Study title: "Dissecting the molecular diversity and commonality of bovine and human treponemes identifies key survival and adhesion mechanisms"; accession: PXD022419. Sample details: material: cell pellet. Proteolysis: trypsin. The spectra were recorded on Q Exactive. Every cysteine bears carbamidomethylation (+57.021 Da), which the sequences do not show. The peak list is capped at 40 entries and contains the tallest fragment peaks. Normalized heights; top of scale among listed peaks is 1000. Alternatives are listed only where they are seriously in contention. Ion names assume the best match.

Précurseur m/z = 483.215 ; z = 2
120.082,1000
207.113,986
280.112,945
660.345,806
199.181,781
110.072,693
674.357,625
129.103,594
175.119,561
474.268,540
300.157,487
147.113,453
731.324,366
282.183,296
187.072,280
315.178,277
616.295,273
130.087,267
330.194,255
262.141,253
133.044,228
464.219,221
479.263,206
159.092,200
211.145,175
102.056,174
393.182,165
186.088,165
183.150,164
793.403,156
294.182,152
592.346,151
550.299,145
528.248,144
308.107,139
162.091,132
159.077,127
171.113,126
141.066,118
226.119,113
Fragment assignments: 175.119 is y1; 616.295 is y4; 731.324 is y5; 207.113 is a2; 120.082 is F immonium
Top candidate: SFDFMYR (0.98)
PTMs: none; Elemental formula: C45H60N10O12S; Calculated monoisotopic mass: 964.4113 Da; Measured neutral mass: 964.415 Da